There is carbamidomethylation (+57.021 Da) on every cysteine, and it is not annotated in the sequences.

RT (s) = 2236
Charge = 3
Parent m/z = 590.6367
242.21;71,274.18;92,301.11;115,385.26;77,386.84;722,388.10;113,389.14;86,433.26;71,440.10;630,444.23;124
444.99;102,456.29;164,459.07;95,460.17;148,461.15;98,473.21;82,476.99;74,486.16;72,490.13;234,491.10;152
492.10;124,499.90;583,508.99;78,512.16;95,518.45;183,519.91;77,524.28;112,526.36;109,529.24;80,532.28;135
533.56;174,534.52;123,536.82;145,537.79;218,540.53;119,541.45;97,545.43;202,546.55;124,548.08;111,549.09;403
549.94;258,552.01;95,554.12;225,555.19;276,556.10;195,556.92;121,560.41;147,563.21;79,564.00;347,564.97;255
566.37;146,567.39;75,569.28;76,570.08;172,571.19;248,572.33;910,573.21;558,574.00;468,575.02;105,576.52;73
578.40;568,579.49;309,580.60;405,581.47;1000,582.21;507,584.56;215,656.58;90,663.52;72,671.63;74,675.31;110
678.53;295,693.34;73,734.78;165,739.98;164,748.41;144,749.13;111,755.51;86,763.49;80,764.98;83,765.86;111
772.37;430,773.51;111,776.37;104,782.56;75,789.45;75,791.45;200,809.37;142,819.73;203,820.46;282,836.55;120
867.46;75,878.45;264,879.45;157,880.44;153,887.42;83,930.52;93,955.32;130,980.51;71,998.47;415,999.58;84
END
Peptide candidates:
1. MGNIRPITDPSQGEVR (prob. 99%)
PTMs: none | Calculated monoisotopic mass: 1768.8890 Da | Mass error: -0.4 ppm | Share of listed intensity explained: 23% | Bonds covered: 7 of 15 | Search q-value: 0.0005 | Neutral mass: 1768.888 Da
Fragment ions:
* 572.33 = b5
* 386.84 = y7++
* 499.90 = b9++
* 772.37 = y7
* 998.47 = b9
* 791.45 = y14++
* 460.17 = y4
* 444.23 = y8++
* 749.13 = b14++
* 773.51 = y7 isotope
* 675.31 = y6
* 274.18 = y2
* 999.58 = b9 isotope
* 887.42 = y8
* 385.26 = y3-H2O
* 789.45 = b15-H2O++
* 980.51 = b9-H2O
* 433.26 = b8-H2O++

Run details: Digestion: trypsin. Peptides were fragmented with CID. Fragments were measured at unit resolution, so match them within 0.5 m/z.